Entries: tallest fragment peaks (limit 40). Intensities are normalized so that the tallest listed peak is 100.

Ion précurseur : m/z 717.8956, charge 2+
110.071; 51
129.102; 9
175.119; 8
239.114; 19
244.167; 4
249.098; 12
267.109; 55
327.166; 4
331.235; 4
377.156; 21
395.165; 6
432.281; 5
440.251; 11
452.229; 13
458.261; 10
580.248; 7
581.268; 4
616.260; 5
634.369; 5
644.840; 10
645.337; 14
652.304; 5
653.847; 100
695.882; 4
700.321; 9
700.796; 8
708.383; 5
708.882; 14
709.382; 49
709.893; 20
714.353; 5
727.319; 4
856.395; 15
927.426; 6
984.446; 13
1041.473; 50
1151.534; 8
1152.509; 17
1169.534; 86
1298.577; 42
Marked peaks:
mz,ion
714.353,b7+
644.840,b12++
129.102,y1-H2O+
708.882,precursor-H2O++
709.382,precursor-NH3++
645.337,b12++ isotope
Assignment: RGSGINEAFTVRK
Probability: 0.60
Other possibilities: something else, probability 0.40
Likely co-fragmented peptide: HEQGGAFGAEGYGR, charge 2, m/z 718.33; its peaks: y1+ 175.119, b2+ 267.109, b3+ 395.165, b6+ 580.248, y5+ 581.268, y6+ 652.304, b7+ 727.319, y8+ 856.395, y9+ 927.426, y10+ 984.446, y11+ 1041.473, y12+ 1169.534, y13+ 1298.577

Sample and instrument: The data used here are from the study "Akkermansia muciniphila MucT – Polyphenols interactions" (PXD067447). The sample material stems from Akkermansia muciniphila ATCC BAA-835. Conditions of this sample: strain: MucT (ATCC BAA-835); material: cells; medium: basal medium; treatment: vehicle control; time: 21 h. Protein digestion was performed with trypsin. Peptides were fragmented with HCD and the spectra were recorded on Orbitrap Exploris 480.